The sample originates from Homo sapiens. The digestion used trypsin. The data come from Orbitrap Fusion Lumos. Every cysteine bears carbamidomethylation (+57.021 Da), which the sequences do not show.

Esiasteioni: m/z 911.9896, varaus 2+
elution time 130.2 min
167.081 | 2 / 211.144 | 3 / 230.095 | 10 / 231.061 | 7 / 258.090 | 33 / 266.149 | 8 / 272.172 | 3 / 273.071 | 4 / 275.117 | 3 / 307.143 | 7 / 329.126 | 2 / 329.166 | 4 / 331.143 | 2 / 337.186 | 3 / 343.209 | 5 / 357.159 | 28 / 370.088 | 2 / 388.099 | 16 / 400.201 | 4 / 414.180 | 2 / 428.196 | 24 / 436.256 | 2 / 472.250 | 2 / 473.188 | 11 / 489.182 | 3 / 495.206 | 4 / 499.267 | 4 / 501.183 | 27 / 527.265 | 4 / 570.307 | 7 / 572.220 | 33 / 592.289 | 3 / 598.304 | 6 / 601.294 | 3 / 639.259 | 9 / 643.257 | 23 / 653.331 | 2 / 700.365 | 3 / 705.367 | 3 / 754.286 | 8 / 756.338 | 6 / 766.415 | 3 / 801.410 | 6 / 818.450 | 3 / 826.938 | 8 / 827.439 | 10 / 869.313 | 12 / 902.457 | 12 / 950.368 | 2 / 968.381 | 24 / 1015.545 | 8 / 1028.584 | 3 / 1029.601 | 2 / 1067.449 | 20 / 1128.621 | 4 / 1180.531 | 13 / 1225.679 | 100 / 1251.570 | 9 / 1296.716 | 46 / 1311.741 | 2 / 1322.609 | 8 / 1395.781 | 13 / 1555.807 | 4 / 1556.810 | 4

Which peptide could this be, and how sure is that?
GLPCVAPLLTTVEEAPR (confident, 99%)

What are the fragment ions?
272.172 (y2) | 331.143 (internal CVA) | 343.209 (y3) | 357.159 (internal PCV) | 400.201 (a4) | 428.196 (b4) | 472.250 (y4) | 499.267 (y9-H2O++) | 527.265 (b5) | 570.307 (a6) | 598.304 (b6) | 601.294 (y5) | 700.365 (y6) | 801.410 (y7) | 826.938 (y15++) | 827.439 (y15++ isotope) | 902.457 (y8) | 1015.545 (y9) | 1128.621 (y10) | 1225.679 (y11) | 1296.716 (y12) | 1395.781 (y13) | 1555.807 (y14) | 1556.810 (y14 isotope)

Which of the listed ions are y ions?
y2, y3, y4, y5, y6, y7, y8, y9, y10, y11, y12, y13, y14 and y15.

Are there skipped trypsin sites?
Zero missed sites.

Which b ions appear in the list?
b4, b5 and b6.